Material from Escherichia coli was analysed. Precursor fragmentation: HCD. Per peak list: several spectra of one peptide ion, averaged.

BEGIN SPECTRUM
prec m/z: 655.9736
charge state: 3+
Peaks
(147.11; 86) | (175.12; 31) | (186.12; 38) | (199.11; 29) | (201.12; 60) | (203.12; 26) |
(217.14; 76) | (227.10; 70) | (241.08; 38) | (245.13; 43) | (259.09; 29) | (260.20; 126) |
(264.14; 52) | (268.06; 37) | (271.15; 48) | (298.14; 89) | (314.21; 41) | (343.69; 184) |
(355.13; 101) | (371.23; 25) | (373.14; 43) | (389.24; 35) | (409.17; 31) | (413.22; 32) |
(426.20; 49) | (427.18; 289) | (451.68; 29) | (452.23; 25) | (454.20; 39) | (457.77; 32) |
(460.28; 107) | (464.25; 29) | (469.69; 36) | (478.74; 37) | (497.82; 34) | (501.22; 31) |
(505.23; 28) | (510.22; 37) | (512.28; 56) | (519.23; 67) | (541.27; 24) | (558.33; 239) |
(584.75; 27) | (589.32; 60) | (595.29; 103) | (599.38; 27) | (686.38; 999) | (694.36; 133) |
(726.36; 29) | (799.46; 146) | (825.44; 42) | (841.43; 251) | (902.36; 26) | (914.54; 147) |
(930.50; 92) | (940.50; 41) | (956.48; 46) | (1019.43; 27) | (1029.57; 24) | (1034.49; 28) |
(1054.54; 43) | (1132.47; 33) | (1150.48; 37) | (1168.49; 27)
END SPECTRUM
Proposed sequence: DM(ox)KHT(ph)VEVMIPEAEIK - good, 85% or DMKHT(ph)VEVM(ox)IPEAEIK - speculative, 15%
The doubt is over which residue is modified.
Formula: C81H137N20O30PS2; Calculated monoisotopic mass: 1964.8989 Da
Matched peaks (top candidate): 147.11 y1 | 199.11 PE-28 internal | 217.14 MI-28 internal | 227.10 PE internal | 245.13 MI internal | 260.20 y2 | 298.14 PEA internal | 343.69 y6^2+ | 355.13 b5^2+ | 371.23 y3-18 | 389.24 y3 | 427.18 PEAE internal | 460.28 y4 | 510.22 b4-18 | 589.32 y5 | 686.38 y6 | 799.46 y7 | 930.50 y8 | 1029.57 y9